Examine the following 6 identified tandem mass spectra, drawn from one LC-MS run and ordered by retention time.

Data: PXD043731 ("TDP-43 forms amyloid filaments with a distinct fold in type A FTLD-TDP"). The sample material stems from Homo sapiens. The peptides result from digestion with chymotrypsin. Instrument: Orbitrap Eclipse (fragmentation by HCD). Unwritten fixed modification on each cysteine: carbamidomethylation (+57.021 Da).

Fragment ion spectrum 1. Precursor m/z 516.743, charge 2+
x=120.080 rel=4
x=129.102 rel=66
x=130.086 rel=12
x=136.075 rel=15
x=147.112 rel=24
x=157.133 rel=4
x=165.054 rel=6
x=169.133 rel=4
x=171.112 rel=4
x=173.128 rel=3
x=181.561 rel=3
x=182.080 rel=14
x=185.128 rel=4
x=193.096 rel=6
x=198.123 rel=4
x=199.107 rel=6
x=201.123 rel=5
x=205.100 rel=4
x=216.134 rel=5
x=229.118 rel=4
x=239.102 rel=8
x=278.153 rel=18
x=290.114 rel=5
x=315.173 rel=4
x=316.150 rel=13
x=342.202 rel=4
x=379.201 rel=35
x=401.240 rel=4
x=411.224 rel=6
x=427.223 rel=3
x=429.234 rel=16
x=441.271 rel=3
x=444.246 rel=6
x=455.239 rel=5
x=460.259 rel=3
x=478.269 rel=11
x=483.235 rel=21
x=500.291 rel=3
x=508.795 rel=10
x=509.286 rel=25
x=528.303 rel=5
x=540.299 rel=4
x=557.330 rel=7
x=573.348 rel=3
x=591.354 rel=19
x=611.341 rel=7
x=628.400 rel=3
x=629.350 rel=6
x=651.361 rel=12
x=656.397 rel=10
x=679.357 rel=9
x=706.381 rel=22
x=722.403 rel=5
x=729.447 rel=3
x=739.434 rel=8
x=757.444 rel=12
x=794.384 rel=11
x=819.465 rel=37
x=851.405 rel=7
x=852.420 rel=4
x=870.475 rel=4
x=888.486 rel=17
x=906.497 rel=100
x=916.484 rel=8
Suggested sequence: RYYPVDGY (fairly confident)
Matched peaks:
x=120.080 rel=4 assignment=?
x=129.102 rel=66 assignment=?
x=130.086 rel=12 assignment=?
x=136.075 rel=15 assignment=Imm-Y
x=147.112 rel=24 assignment=?
x=157.133 rel=4 assignment=?
x=165.054 rel=6 assignment=?
x=169.133 rel=4 assignment=?
x=171.112 rel=4 assignment=?
x=173.128 rel=3 assignment=?
x=181.561 rel=3 assignment=?
x=182.080 rel=14 assignment=y1
x=185.128 rel=4 assignment=?
x=193.096 rel=6 assignment=?
x=198.123 rel=4 assignment=?
x=199.107 rel=6 assignment=?
x=201.123 rel=5 assignment=?
x=205.100 rel=4 assignment=?
x=216.134 rel=5 assignment=?
x=229.118 rel=4 assignment=?
x=239.102 rel=8 assignment=y2
x=278.153 rel=18 assignment=?
x=290.114 rel=5 assignment=?
x=315.173 rel=4 assignment=?
x=316.150 rel=13 assignment=?
x=342.202 rel=4 assignment=?
x=379.201 rel=35 assignment=?
x=401.240 rel=4 assignment=?
x=411.224 rel=6 assignment=?
x=427.223 rel=3 assignment=?
x=429.234 rel=16 assignment=?
x=441.271 rel=3 assignment=?
x=444.246 rel=6 assignment=?
x=455.239 rel=5 assignment=a3
x=460.259 rel=3 assignment=?
x=478.269 rel=11 assignment=?
x=483.235 rel=21 assignment=b3
x=500.291 rel=3 assignment=?
x=508.795 rel=10 assignment=?
x=509.286 rel=25 assignment=?
x=528.303 rel=5 assignment=?
x=540.299 rel=4 assignment=?
x=557.330 rel=7 assignment=?
x=573.348 rel=3 assignment=?
x=591.354 rel=19 assignment=?
x=611.341 rel=7 assignment=?
x=628.400 rel=3 assignment=?
x=629.350 rel=6 assignment=?
x=651.361 rel=12 assignment=a5
x=656.397 rel=10 assignment=?
x=679.357 rel=9 assignment=b5
x=706.381 rel=22 assignment=?
x=722.403 rel=5 assignment=?
x=729.447 rel=3 assignment=?
x=739.434 rel=8 assignment=?
x=757.444 rel=12 assignment=?
x=794.384 rel=11 assignment=b6
x=819.465 rel=37 assignment=?
x=851.405 rel=7 assignment=b7
x=852.420 rel=4 assignment=?
x=870.475 rel=4 assignment=?
x=888.486 rel=17 assignment=?
x=906.497 rel=100 assignment=?
x=916.484 rel=8 assignment=?

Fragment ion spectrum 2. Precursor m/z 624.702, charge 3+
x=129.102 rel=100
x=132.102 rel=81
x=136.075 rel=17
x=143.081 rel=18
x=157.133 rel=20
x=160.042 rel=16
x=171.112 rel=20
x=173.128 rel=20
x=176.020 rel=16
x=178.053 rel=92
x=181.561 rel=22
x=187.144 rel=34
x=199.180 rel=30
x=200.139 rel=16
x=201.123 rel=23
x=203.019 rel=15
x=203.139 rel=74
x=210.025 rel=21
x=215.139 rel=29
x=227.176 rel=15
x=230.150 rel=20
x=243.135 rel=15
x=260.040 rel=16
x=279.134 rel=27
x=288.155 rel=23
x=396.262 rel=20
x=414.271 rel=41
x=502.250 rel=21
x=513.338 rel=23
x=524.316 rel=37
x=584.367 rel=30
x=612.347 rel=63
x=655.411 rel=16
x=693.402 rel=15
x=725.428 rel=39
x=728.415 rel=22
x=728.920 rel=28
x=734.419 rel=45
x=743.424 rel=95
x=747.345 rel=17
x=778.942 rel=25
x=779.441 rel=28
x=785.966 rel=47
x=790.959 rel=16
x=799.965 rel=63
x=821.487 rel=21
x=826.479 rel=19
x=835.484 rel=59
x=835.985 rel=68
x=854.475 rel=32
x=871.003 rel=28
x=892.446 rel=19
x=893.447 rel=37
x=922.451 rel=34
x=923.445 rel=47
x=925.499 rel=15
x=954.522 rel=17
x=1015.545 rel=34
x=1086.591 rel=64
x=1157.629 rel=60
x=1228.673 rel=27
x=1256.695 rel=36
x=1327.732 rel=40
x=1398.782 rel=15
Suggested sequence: ITKAVAASKERSGVSLAAL (confident)
Matched peaks:
x=129.102 rel=100 assignment=?
x=132.102 rel=81 assignment=y1
x=136.075 rel=17 assignment=?
x=143.081 rel=18 assignment=?
x=157.133 rel=20 assignment=?
x=160.042 rel=16 assignment=?
x=171.112 rel=20 assignment=?
x=173.128 rel=20 assignment=?
x=176.020 rel=16 assignment=?
x=178.053 rel=92 assignment=?
x=181.561 rel=22 assignment=?
x=187.144 rel=34 assignment=a2
x=199.180 rel=30 assignment=?
x=200.139 rel=16 assignment=?
x=201.123 rel=23 assignment=?
x=203.019 rel=15 assignment=?
x=203.139 rel=74 assignment=y2
x=210.025 rel=21 assignment=?
x=215.139 rel=29 assignment=b2
x=227.176 rel=15 assignment=?
x=230.150 rel=20 assignment=?
x=243.135 rel=15 assignment=?
x=260.040 rel=16 assignment=?
x=279.134 rel=27 assignment=?
x=288.155 rel=23 assignment=?
x=396.262 rel=20 assignment=b4-H2O
x=414.271 rel=41 assignment=b4
x=502.250 rel=21 assignment=?
x=513.338 rel=23 assignment=b5
x=524.316 rel=37 assignment=?
x=584.367 rel=30 assignment=?
x=612.347 rel=63 assignment=?
x=655.411 rel=16 assignment=b7
x=693.402 rel=15 assignment=?
x=725.428 rel=39 assignment=?
x=728.415 rel=22 assignment=?
x=728.920 rel=28 assignment=?
x=734.419 rel=45 assignment=b15-H2O²⁺
x=743.424 rel=95 assignment=b15²⁺
x=747.345 rel=17 assignment=?
x=778.942 rel=25 assignment=?
x=779.441 rel=28 assignment=?
x=785.966 rel=47 assignment=?
x=790.959 rel=16 assignment=b16-H2O²⁺
x=799.965 rel=63 assignment=b16²⁺
x=821.487 rel=21 assignment=?
x=826.479 rel=19 assignment=b17-H2O²⁺
x=835.484 rel=59 assignment=b17²⁺
x=835.985 rel=68 assignment=b17²⁺ iso1
x=854.475 rel=32 assignment=?
x=871.003 rel=28 assignment=b18²⁺
x=892.446 rel=19 assignment=?
x=893.447 rel=37 assignment=?
x=922.451 rel=34 assignment=?
x=923.445 rel=47 assignment=?
x=925.499 rel=15 assignment=?
x=954.522 rel=17 assignment=?
x=1015.545 rel=34 assignment=?
x=1086.591 rel=64 assignment=?
x=1157.629 rel=60 assignment=?
x=1228.673 rel=27 assignment=?
x=1256.695 rel=36 assignment=?
x=1327.732 rel=40 assignment=?
x=1398.782 rel=15 assignment=?

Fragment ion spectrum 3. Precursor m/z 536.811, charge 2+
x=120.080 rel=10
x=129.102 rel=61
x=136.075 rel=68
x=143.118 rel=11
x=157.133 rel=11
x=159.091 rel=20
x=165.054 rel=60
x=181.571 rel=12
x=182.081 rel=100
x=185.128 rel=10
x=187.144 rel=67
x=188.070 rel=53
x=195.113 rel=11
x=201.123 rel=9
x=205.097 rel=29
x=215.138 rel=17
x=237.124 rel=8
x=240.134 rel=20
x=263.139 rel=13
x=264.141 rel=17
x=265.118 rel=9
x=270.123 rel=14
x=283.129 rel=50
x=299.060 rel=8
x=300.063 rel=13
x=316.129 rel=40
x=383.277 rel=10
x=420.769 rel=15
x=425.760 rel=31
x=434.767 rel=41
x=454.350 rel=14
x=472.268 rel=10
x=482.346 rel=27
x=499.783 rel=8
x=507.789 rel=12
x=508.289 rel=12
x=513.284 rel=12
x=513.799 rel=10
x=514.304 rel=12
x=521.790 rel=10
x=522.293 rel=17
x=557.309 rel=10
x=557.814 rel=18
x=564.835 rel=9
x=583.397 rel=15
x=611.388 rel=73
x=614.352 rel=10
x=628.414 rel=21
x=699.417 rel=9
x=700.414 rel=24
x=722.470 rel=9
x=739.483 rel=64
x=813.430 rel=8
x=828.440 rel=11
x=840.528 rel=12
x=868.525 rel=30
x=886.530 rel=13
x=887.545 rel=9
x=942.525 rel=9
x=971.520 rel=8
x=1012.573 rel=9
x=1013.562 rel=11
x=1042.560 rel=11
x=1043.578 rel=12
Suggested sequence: RLLVEKEW (confident)
Matched peaks:
x=120.080 rel=10 assignment=?
x=129.102 rel=61 assignment=?
x=136.075 rel=68 assignment=?
x=143.118 rel=11 assignment=?
x=157.133 rel=11 assignment=?
x=159.091 rel=20 assignment=Imm-W
x=165.054 rel=60 assignment=?
x=181.571 rel=12 assignment=?
x=182.081 rel=100 assignment=?
x=185.128 rel=10 assignment=?
x=187.144 rel=67 assignment=?
x=188.070 rel=53 assignment=?
x=195.113 rel=11 assignment=?
x=201.123 rel=9 assignment=?
x=205.097 rel=29 assignment=y1
x=215.138 rel=17 assignment=?
x=237.124 rel=8 assignment=?
x=240.134 rel=20 assignment=?
x=263.139 rel=13 assignment=?
x=264.141 rel=17 assignment=?
x=265.118 rel=9 assignment=?
x=270.123 rel=14 assignment=?
x=283.129 rel=50 assignment=?
x=299.060 rel=8 assignment=?
x=300.063 rel=13 assignment=?
x=316.129 rel=40 assignment=y2-H2O
x=383.277 rel=10 assignment=b3
x=420.769 rel=15 assignment=?
x=425.760 rel=31 assignment=b7-H2O²⁺
x=434.767 rel=41 assignment=b7²⁺
x=454.350 rel=14 assignment=a4
x=472.268 rel=10 assignment=?
x=482.346 rel=27 assignment=b4
x=499.783 rel=8 assignment=?
x=507.789 rel=12 assignment=?
x=508.289 rel=12 assignment=?
x=513.284 rel=12 assignment=?
x=513.799 rel=10 assignment=?
x=514.304 rel=12 assignment=?
x=521.790 rel=10 assignment=?
x=522.293 rel=17 assignment=?
x=557.309 rel=10 assignment=?
x=557.814 rel=18 assignment=?
x=564.835 rel=9 assignment=?
x=583.397 rel=15 assignment=a5
x=611.388 rel=73 assignment=b5
x=614.352 rel=10 assignment=?
x=628.414 rel=21 assignment=?
x=699.417 rel=9 assignment=?
x=700.414 rel=24 assignment=?
x=722.470 rel=9 assignment=?
x=739.483 rel=64 assignment=b6
x=813.430 rel=8 assignment=?
x=828.440 rel=11 assignment=?
x=840.528 rel=12 assignment=a7
x=868.525 rel=30 assignment=b7
x=886.530 rel=13 assignment=?
x=887.545 rel=9 assignment=?
x=942.525 rel=9 assignment=?
x=971.520 rel=8 assignment=?
x=1012.573 rel=9 assignment=?
x=1013.562 rel=11 assignment=?
x=1042.560 rel=11 assignment=?
x=1043.578 rel=12 assignment=?

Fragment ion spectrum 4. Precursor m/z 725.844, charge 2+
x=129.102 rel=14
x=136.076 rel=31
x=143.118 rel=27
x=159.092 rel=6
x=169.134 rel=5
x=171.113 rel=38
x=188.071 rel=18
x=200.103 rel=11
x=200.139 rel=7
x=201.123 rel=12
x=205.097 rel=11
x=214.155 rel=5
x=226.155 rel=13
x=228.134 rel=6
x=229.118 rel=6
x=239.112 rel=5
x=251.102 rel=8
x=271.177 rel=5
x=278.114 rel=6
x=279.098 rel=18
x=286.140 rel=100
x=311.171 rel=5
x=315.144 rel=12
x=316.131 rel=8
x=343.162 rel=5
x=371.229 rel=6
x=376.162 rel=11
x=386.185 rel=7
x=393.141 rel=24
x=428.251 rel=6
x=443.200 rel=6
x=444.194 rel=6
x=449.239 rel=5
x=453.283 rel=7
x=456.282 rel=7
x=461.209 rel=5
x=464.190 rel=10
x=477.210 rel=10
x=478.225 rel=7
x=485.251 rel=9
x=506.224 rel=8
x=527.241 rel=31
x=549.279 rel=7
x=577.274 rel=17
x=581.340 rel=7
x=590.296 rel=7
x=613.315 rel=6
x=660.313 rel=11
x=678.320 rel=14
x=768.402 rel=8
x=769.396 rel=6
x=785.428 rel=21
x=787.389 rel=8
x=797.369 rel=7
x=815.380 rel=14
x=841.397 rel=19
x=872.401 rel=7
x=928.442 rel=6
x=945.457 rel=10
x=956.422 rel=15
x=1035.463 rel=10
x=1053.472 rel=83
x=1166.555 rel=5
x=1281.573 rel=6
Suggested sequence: YDNLCPKVQQW (confident)
Matched peaks:
x=129.102 rel=14 assignment=?
x=136.076 rel=31 assignment=Imm-Y
x=143.118 rel=27 assignment=?
x=159.092 rel=6 assignment=Imm-W
x=169.134 rel=5 assignment=?
x=171.113 rel=38 assignment=?
x=188.071 rel=18 assignment=?
x=200.103 rel=11 assignment=?
x=200.139 rel=7 assignment=?
x=201.123 rel=12 assignment=?
x=205.097 rel=11 assignment=y1
x=214.155 rel=5 assignment=?
x=226.155 rel=13 assignment=?
x=228.134 rel=6 assignment=?
x=229.118 rel=6 assignment=?
x=239.112 rel=5 assignment=?
x=251.102 rel=8 assignment=a2
x=271.177 rel=5 assignment=?
x=278.114 rel=6 assignment=?
x=279.098 rel=18 assignment=b2
x=286.140 rel=100 assignment=?
x=311.171 rel=5 assignment=?
x=315.144 rel=12 assignment=y2-H2O
x=316.131 rel=8 assignment=y2-NH3
x=343.162 rel=5 assignment=int(DNL)
x=371.229 rel=6 assignment=?
x=376.162 rel=11 assignment=?
x=386.185 rel=7 assignment=int(CPK)
x=393.141 rel=24 assignment=b3
x=428.251 rel=6 assignment=?
x=443.200 rel=6 assignment=?
x=444.194 rel=6 assignment=?
x=449.239 rel=5 assignment=?
x=453.283 rel=7 assignment=int(PKVQ)
x=456.282 rel=7 assignment=?
x=461.209 rel=5 assignment=y3
x=464.190 rel=10 assignment=?
x=477.210 rel=10 assignment=?
x=478.225 rel=7 assignment=?
x=485.251 rel=9 assignment=int(CPKV)
x=506.224 rel=8 assignment=b4
x=527.241 rel=31 assignment=?
x=549.279 rel=7 assignment=?
x=577.274 rel=17 assignment=?
x=581.340 rel=7 assignment=int(PKVQQ)
x=590.296 rel=7 assignment=?
x=613.315 rel=6 assignment=?
x=660.313 rel=11 assignment=?
x=678.320 rel=14 assignment=?
x=768.402 rel=8 assignment=y6-NH3
x=769.396 rel=6 assignment=?
x=785.428 rel=21 assignment=y6
x=787.389 rel=8 assignment=?
x=797.369 rel=7 assignment=?
x=815.380 rel=14 assignment=?
x=841.397 rel=19 assignment=?
x=872.401 rel=7 assignment=?
x=928.442 rel=6 assignment=y7-NH3
x=945.457 rel=10 assignment=y7
x=956.422 rel=15 assignment=?
x=1035.463 rel=10 assignment=?
x=1053.472 rel=83 assignment=?
x=1166.555 rel=5 assignment=?
x=1281.573 rel=6 assignment=?

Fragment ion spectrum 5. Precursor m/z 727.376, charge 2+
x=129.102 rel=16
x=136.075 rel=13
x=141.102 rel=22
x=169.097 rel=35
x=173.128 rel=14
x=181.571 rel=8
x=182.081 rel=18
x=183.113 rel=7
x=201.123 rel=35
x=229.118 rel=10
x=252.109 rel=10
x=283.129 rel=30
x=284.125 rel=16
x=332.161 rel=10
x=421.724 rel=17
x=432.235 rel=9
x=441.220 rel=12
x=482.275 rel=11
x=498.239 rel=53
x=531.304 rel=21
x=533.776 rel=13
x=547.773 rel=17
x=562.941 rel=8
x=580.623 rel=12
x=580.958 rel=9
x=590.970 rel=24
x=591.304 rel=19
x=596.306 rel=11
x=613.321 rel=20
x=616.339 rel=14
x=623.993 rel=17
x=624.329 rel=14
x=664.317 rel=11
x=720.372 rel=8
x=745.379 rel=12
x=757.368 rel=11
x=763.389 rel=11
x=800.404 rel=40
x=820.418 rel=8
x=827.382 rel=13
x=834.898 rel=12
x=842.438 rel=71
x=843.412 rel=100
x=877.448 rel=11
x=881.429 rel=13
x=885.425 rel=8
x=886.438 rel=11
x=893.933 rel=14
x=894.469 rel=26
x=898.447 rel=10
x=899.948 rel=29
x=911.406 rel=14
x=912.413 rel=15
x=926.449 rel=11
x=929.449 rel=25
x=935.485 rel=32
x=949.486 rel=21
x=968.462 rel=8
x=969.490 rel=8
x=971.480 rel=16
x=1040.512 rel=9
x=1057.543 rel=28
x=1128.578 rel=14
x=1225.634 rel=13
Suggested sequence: LDPAYGQINHNVL (confident)
Matched peaks:
x=129.102 rel=16 assignment=?
x=136.075 rel=13 assignment=Imm-Y
x=141.102 rel=22 assignment=?
x=169.097 rel=35 assignment=?
x=173.128 rel=14 assignment=?
x=181.571 rel=8 assignment=?
x=182.081 rel=18 assignment=?
x=183.113 rel=7 assignment=?
x=201.123 rel=35 assignment=a2
x=229.118 rel=10 assignment=b2
x=252.109 rel=10 assignment=?
x=283.129 rel=30 assignment=?
x=284.125 rel=16 assignment=?
x=332.161 rel=10 assignment=?
x=421.724 rel=17 assignment=?
x=432.235 rel=9 assignment=?
x=441.220 rel=12 assignment=?
x=482.275 rel=11 assignment=y4
x=498.239 rel=53 assignment=?
x=531.304 rel=21 assignment=?
x=533.776 rel=13 assignment=?
x=547.773 rel=17 assignment=?
x=562.941 rel=8 assignment=?
x=580.623 rel=12 assignment=?
x=580.958 rel=9 assignment=?
x=590.970 rel=24 assignment=?
x=591.304 rel=19 assignment=?
x=596.306 rel=11 assignment=?
x=613.321 rel=20 assignment=y11²⁺
x=616.339 rel=14 assignment=?
x=623.993 rel=17 assignment=?
x=624.329 rel=14 assignment=?
x=664.317 rel=11 assignment=?
x=720.372 rel=8 assignment=?
x=745.379 rel=12 assignment=?
x=757.368 rel=11 assignment=?
x=763.389 rel=11 assignment=?
x=800.404 rel=40 assignment=?
x=820.418 rel=8 assignment=?
x=827.382 rel=13 assignment=?
x=834.898 rel=12 assignment=?
x=842.438 rel=71 assignment=?
x=843.412 rel=100 assignment=?
x=877.448 rel=11 assignment=y8-NH3
x=881.429 rel=13 assignment=?
x=885.425 rel=8 assignment=?
x=886.438 rel=11 assignment=?
x=893.933 rel=14 assignment=?
x=894.469 rel=26 assignment=y8
x=898.447 rel=10 assignment=?
x=899.948 rel=29 assignment=?
x=911.406 rel=14 assignment=?
x=912.413 rel=15 assignment=?
x=926.449 rel=11 assignment=?
x=929.449 rel=25 assignment=?
x=935.485 rel=32 assignment=?
x=949.486 rel=21 assignment=?
x=968.462 rel=8 assignment=?
x=969.490 rel=8 assignment=?
x=971.480 rel=16 assignment=?
x=1040.512 rel=9 assignment=y9-NH3
x=1057.543 rel=28 assignment=y9
x=1128.578 rel=14 assignment=y10
x=1225.634 rel=13 assignment=y11

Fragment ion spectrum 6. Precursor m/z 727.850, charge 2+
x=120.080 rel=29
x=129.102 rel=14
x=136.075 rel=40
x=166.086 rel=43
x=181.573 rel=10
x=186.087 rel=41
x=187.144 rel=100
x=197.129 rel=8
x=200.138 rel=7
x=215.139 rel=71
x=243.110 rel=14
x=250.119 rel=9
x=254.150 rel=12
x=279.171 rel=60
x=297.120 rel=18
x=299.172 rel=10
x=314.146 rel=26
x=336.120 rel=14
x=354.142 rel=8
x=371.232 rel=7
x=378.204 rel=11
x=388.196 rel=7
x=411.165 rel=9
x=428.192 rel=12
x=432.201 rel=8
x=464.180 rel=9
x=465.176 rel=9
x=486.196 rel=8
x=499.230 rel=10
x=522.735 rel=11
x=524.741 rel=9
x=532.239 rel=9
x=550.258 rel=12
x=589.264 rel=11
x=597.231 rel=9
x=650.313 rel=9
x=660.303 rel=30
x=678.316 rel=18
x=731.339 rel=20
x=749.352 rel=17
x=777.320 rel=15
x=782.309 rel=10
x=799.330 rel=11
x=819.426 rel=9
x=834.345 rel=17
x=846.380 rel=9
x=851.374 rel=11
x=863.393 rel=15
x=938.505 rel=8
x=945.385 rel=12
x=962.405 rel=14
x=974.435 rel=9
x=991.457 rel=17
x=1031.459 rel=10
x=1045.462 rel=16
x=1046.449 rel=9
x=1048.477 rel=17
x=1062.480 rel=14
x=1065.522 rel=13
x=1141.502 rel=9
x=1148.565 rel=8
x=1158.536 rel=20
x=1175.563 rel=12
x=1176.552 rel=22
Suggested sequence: TLYGDGAANQGQIF (confident)
Matched peaks:
x=120.080 rel=29 assignment=Imm-F
x=129.102 rel=14 assignment=?
x=136.075 rel=40 assignment=Imm-Y
x=166.086 rel=43 assignment=y1
x=181.573 rel=10 assignment=?
x=186.087 rel=41 assignment=int(AN)
x=187.144 rel=100 assignment=a2
x=197.129 rel=8 assignment=b2-H2O
x=200.138 rel=7 assignment=?
x=215.139 rel=71 assignment=b2
x=243.110 rel=14 assignment=int(NQ)
x=250.119 rel=9 assignment=?
x=254.150 rel=12 assignment=?
x=279.171 rel=60 assignment=y2
x=297.120 rel=18 assignment=?
x=299.172 rel=10 assignment=int(GQI)
x=314.146 rel=26 assignment=int(ANQ)
x=336.120 rel=14 assignment=int(YGD)
x=354.142 rel=8 assignment=?
x=371.232 rel=7 assignment=?
x=378.204 rel=11 assignment=b3
x=388.196 rel=7 assignment=?
x=411.165 rel=9 assignment=?
x=428.192 rel=12 assignment=int(NQGQ)
x=432.201 rel=8 assignment=?
x=464.180 rel=9 assignment=?
x=465.176 rel=9 assignment=?
x=486.196 rel=8 assignment=?
x=499.230 rel=10 assignment=?
x=522.735 rel=11 assignment=?
x=524.741 rel=9 assignment=?
x=532.239 rel=9 assignment=b5-H2O
x=550.258 rel=12 assignment=b5
x=589.264 rel=11 assignment=b6-H2O
x=597.231 rel=9 assignment=?
x=650.313 rel=9 assignment=?
x=660.303 rel=30 assignment=b7-H2O
x=678.316 rel=18 assignment=b7
x=731.339 rel=20 assignment=b8-H2O
x=749.352 rel=17 assignment=b8
x=777.320 rel=15 assignment=?
x=782.309 rel=10 assignment=?
x=799.330 rel=11 assignment=?
x=819.426 rel=9 assignment=?
x=834.345 rel=17 assignment=?
x=846.380 rel=9 assignment=b9-NH3
x=851.374 rel=11 assignment=?
x=863.393 rel=15 assignment=b9
x=938.505 rel=8 assignment=?
x=945.385 rel=12 assignment=?
x=962.405 rel=14 assignment=?
x=974.435 rel=9 assignment=b10-NH3
x=991.457 rel=17 assignment=b10
x=1031.459 rel=10 assignment=b11-NH3
x=1045.462 rel=16 assignment=?
x=1046.449 rel=9 assignment=?
x=1048.477 rel=17 assignment=b11
x=1062.480 rel=14 assignment=?
x=1065.522 rel=13 assignment=?
x=1141.502 rel=9 assignment=?
x=1148.565 rel=8 assignment=?
x=1158.536 rel=20 assignment=b12-H2O
x=1175.563 rel=12 assignment=?
x=1176.552 rel=22 assignment=b12